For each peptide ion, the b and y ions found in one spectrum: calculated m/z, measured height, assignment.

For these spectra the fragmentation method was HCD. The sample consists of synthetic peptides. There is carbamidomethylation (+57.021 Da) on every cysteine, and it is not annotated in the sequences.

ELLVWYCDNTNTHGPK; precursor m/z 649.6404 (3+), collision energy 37
-----
147.1128 (20) = y1
243.1339 (100) = b2
244.1656 (20) = y2
301.1870 (61) = y3
356.2180 (23) = b3
434.7172 (3) = y8²⁺
438.2459 (37) = y4
492.2307 (3) = y9²⁺
539.2936 (23) = y5
572.2460 (21) = y10²⁺
653.3365 (27) = y6
653.7776 (22) = y11²⁺
746.8173 (8) = y12²⁺
754.3842 (26) = y7
868.4272 (37) = y8
983.4541 (50) = y9
1143.4847 (68) = y10
1306.5481 (32) = y11
-----

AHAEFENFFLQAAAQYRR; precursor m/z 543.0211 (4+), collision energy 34
-----
175.1190 (10) = y1
209.1033 (11) = b2
280.1404 (7) = b3
343.1506 (2) = b6²⁺
347.1932 (3) = y5²⁺
382.7117 (8) = y6²⁺
400.1721 (1) = b7²⁺
409.1830 (13) = b4
418.2303 (24) = y7²⁺
482.2596 (58) = y8²⁺
494.2834 (1) = y3
538.8016 (100) = y9²⁺
556.2514 (16) = b5
612.3358 (69) = y10²⁺
622.3420 (1) = y4
685.2940 (14) = b6
685.8701 (15) = y11²⁺
693.3791 (2) = y5
742.8915 (8) = y12²⁺
764.4162 (2) = y6
799.3369 (26) = b7
807.4128 (1) = y13²⁺
835.4533 (3) = y7
946.4053 (14) = b8
963.5119 (1) = y8
1093.4738 (3) = b9
-----

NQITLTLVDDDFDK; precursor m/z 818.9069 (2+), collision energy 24
-----
147.1128 (2) = y1
243.1088 (100) = b2
262.1397 (3) = y2
356.1928 (50) = b3
409.2082 (4) = y3
457.2405 (17) = b4
524.2351 (5) = y4
570.3246 (4) = b5
639.2620 (7) = y5
671.3723 (6) = b6
754.2890 (23) = y6
761.8854 (1) = y13²⁺
784.4564 (3) = b7
853.3574 (34) = y7
883.5247 (3) = b8
966.4415 (28) = y8
1067.4891 (58) = y9
1180.5732 (29) = y10
1281.6208 (77) = y11
1394.7050 (42) = y12
-----

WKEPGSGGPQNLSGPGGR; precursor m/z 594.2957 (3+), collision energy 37
-----
158.0944 (2) = b2²⁺
175.1190 (10) = y1
193.6110 (5) = y4²⁺
222.1217 (2) = y5²⁺
232.1404 (2) = y2
289.1619 (5) = y3
315.1815 (8) = b2
386.2146 (16) = y4
443.2361 (42) = y5
444.2242 (23) = b3
448.7167 (3) = b9²⁺
491.7569 (3) = y10²⁺
512.7460 (1) = b10²⁺
530.2681 (100) = y6
569.7675 (2) = b11²⁺
598.2984 (2) = b5
626.3094 (2) = b12²⁺
643.3522 (23) = y7
669.3315 (4) = y15²⁺
669.8255 (4) = b13²⁺
757.3951 (28) = y8
775.3734 (3) = b16²⁺
799.3734 (9) = b8
885.4537 (4) = y9
896.4261 (4) = b9
982.5065 (3) = y10
1024.4846 (3) = b10
1138.5276 (2) = b11
-----

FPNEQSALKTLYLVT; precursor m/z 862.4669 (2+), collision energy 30
-----
120.0655 (11) = y1
219.1339 (68) = y2
245.1284 (39) = b2
332.2180 (8) = y3
359.1714 (28) = b3
488.2140 (52) = b4
495.2813 (6) = y4
508.2640 (5) = b9²⁺
558.7878 (32) = b10²⁺
615.3299 (39) = b11²⁺
616.2725 (55) = b5
696.8615 (36) = b12²⁺
703.3046 (26) = b6
753.4036 (45) = b13²⁺
774.3417 (45) = b7
788.9327 (43) = y14²⁺
802.9377 (26) = b14²⁺
837.5081 (14) = y7
887.4258 (100) = b8
950.5921 (6) = y8
1015.5208 (38) = b9
1021.6292 (4) = y9
1108.6613 (8) = y10
1116.5684 (22) = b10
1229.6525 (36) = b11
1236.7198 (4) = y11
1365.7625 (5) = y12
1392.7158 (31) = b12
1479.8053 (6) = y13
1505.7998 (19) = b13
-----

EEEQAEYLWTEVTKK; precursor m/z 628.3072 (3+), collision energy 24
-----
147.1128 (2) = y1
259.0925 (7) = b2
275.2078 (1) = y2
353.2107 (4) = y6²⁺
376.2554 (2) = y3
446.2504 (8) = y7²⁺
475.3239 (2) = y4
502.7924 (7) = y8²⁺
584.3240 (21) = y9²⁺
604.3665 (3) = y5
648.8453 (37) = y10²⁺
684.3639 (100) = y11²⁺
705.4141 (11) = y6
716.2733 (2) = b6
748.3932 (36) = y12²⁺
812.9145 (35) = y13²⁺
877.4358 (3) = y14²⁺
879.3367 (2) = b7
891.4935 (12) = y7
992.4207 (1) = b8
1004.5775 (3) = y8
1167.6409 (1) = y9
-----